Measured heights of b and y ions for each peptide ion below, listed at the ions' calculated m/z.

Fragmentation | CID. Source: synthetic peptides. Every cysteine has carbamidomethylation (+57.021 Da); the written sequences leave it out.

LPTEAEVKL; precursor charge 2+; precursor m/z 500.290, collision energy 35
211.144	84	b2
260.197	65	y2
280.176	5	y5 2+
312.192	24	b3
359.265	162	y3
395.221	67	y7 2+
441.234	118	b4
443.748	999	y8 2+
488.308	48	y4
512.271	26	b5
559.345	135	y5
641.314	171	b6
688.388	66	y6
740.383	250	b7
789.435	199	y7
868.477	117	b8
886.488	105	y8

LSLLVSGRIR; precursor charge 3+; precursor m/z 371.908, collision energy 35
175.119	7	y1
201.123	365	b2
222.656	1	y3 2+
288.203	2	y2
314.207	39	b3
413.761	3	b8 2+
427.292	35	b4
444.304	1	y3
457.301	43	y8 2+
500.817	999	y9 2+
501.326	726	y4
526.360	8	b5
588.358	1	y5
613.392	2	b6
670.413	1	b7
687.426	2	y6
800.510	1	y7
826.515	1	b8

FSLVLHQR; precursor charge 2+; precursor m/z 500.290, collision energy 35
175.119	168	y1
235.108	48	b2
277.164	61	y4 2+
303.178	203	y2
326.698	77	y5 2+
348.192	163	b3
349.205	17	b6 2+
383.240	386	y6 2+
413.235	63	b7 2+
426.756	288	y7 2+
440.236	726	y3
447.260	165	b4
553.320	999	y4
560.344	68	b5
652.389	405	y5
697.403	124	b6
765.473	170	y6
825.462	67	b7
852.505	34	y7

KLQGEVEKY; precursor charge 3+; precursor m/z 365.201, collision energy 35
182.081	150	y1
185.626	32	b3 2+
214.137	22	b4 2+
220.113	48	y3 2+
242.186	146	b2
269.647	803	y4 2+
278.658	757	b5 2+
310.176	150	y2
328.192	429	b6 2+
334.169	62	y5 2+
362.679	1	y6 2+
370.245	265	b3
392.714	52	b7 2+
426.709	70	y7 2+
427.266	130	b4
439.219	987	y3
456.761	174	b8 2+
483.251	98	y8 2+
538.287	999	y4
556.309	674	b5
655.377	42	b6
667.330	12	y5
724.351	8	y6
784.420	9	b7

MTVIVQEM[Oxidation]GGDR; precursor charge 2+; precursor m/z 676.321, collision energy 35
233.095	48	b2
290.146	61	y2
332.164	157	b3
347.167	30	y3
404.189	218	y4
445.248	219	b4
454.201	45	y8 2+
510.743	79	y9 2+
544.316	195	b5
551.224	219	y5
560.277	237	y10 2+
610.801	95	y11 2+
680.267	12	y6
801.417	62	b7
808.325	681	y7
907.394	999	y8
948.453	129	b8
1005.474	24	b9
1020.478	494	y9
1062.496	40	b10
1119.546	116	y10
1177.523	59	b11
1220.594	5	y11

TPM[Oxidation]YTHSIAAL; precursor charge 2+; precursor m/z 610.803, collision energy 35
199.108	9	b2
203.139	64	y2
274.176	39	y3
306.179	4	y6 2+
346.143	7	b3
374.160	20	b6 2+
387.260	7	y4
417.676	30	b7 2+
438.235	3	y8 2+
474.218	99	b8 2+
474.292	99	y5
509.737	568	b9 2+
511.752	46	y9 2+
545.255	999	b10 2+
560.279	89	y10 2+
611.351	1	y6
712.399	28	y7
747.313	32	b6
834.345	17	b7
875.462	23	y8
947.429	157	b8
1018.466	160	b9
1022.498	29	y9
1089.503	72	b10

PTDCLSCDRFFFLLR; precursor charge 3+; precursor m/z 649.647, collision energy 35
199.108	22	b2
201.147	2	y3 2+
288.203	8	y2
314.135	28	b3
348.216	4	y5 2+
401.287	15	y3
474.165	24	b4
499.800	122	y7 2+
548.355	36	y4
553.224	16	b9 2+
557.314	32	y8 2+
587.249	37	b5
626.758	28	b10 2+
637.329	100	y9 2+
674.281	15	b6
680.845	277	y10 2+
695.424	23	y5
700.292	12	b11 2+
737.387	165	y11 2+
773.826	18	b12 2+
817.403	345	y12 2+
830.368	29	b13 2+
834.312	8	b7
842.492	28	y6
874.916	999	y13 2+
886.910	15	b14 2+
925.440	690	y14 2+
949.339	25	b8
998.593	10	y7
1105.440	2	b9
1113.620	2	y8
1252.509	1	b10
1360.683	1	y10
1399.577	1	b11
1546.645	1	b12

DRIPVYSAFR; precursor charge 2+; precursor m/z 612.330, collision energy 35
175.119	7	y1
272.135	55	b2
322.164	7	y5 2+
322.187	7	y2
371.698	1	y6 2+
372.706	2	b6 2+
385.219	18	b3
393.224	6	y3
416.222	3	b7 2+
420.224	18	y7 2+
451.740	2	b8 2+
476.766	5	y8 2+
480.257	13	y4
482.272	2	b4
554.817	999	y9 2+
581.341	25	b5
643.320	26	y5
742.388	8	y6
744.404	19	b6
831.436	14	b7
839.441	196	y7
902.473	40	b8
952.525	99	y8
1049.542	53	b9

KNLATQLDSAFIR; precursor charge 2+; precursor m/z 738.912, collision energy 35
243.145	39	b2
288.203	58	y2
356.229	69	b3
385.232	7	b7 2+
411.229	19	y7 2+
427.266	122	b4
435.271	99	y3
475.259	7	y8 2+
486.261	9	b9 2+
506.309	70	y4
525.783	17	y9 2+
528.314	70	b5
561.301	14	y10 2+
593.341	956	y5
595.314	15	b11 2+
617.843	26	y11 2+
651.856	27	b12 2+
656.373	103	b6
674.865	53	y12 2+
708.367	527	y6
769.457	87	b7
821.452	547	y7
884.484	502	b8
949.510	523	y8
971.516	26	b9
1042.553	67	b10
1050.558	999	y9
1121.595	684	y10
1189.621	57	b11
1234.679	434	y11
1302.705	127	b12
1348.722	442	y12

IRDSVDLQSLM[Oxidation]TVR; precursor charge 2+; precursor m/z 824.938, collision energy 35
270.192	30	b2
274.187	10	y2
375.235	22	y3
385.219	100	b3
400.219	2	b7 2+
464.248	3	b8 2+
472.251	16	b4
482.268	2	y8 2+
522.270	13	y4
539.782	5	y9 2+
564.306	8	b10 2+
571.320	36	b5
589.316	20	y10 2+
635.354	15	y5
637.824	4	b11 2+
686.347	999	b6
688.348	12	b12 2+
690.345	1	y12 2+
722.387	50	y6
737.882	10	b13 2+
768.396	33	y13 2+
799.431	49	b7
850.445	30	y7
927.489	53	b8
963.529	580	y8
1014.521	69	b9
1078.556	60	y9
1127.605	47	b10
1177.625	14	y10
1264.657	86	y11
1274.641	17	b11
1375.689	10	b12
1379.683	62	y12
1474.757	49	b13

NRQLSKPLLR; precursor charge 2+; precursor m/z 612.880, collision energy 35
175.119	106	y1
271.151	452	b2
288.203	133	y2
300.167	11	b5 2+
357.237	56	y6 2+
364.214	40	b6 2+
399.210	82	b3
401.287	52	y3
412.741	34	b7 2+
469.283	155	b8 2+
477.808	119	y8 2+
498.340	679	y4
512.294	341	b4
525.825	116	b9 2+
555.859	555	y9 2+
599.326	179	b5
626.435	237	y5
713.467	420	y6
727.421	634	b6
824.474	40	b7
826.551	554	y7
937.558	685	b8
954.609	999	y8
1050.642	952	b9
1110.711	4	y9

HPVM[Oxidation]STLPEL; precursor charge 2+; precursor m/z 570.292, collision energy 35
235.119	8	b2
261.145	33	y2
334.187	6	b3
335.155	3	b6 2+
358.197	861	y3
391.697	13	b7 2+
440.223	27	b8 2+
471.281	39	y4
481.223	13	b4
504.745	170	b9 2+
659.361	3	y6
669.302	26	b6
782.387	999	b7
806.396	4	y7
879.439	47	b8
905.465	8	y8
1002.518	3	y9
1008.482	58	b9

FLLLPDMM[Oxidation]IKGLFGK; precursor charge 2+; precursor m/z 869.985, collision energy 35
261.160	127	b2
351.203	68	y3
374.244	279	b3
455.265	96	y8 2+
464.287	45	y4
487.328	150	b4
520.785	83	y9 2+
521.308	105	y5
578.299	71	y10 2+
584.381	49	b5
626.825	319	y11 2+
638.346	72	b11 2+
649.403	76	y6
683.367	539	y12 2+
699.408	232	b6
762.487	212	y7
768.422	36	b13 2+
796.451	250	y14 2+
796.933	250	b14 2+
830.448	470	b7
909.523	85	y8
977.483	151	b8
1040.563	162	y9
1090.568	92	b9
1155.590	38	y10
1218.662	108	b10
1252.643	999	y11
1275.684	121	b11
1365.727	89	y12
1388.768	129	b12
1478.811	83	y13
1535.836	45	b13
1591.895	9	y14
1592.858	81	b14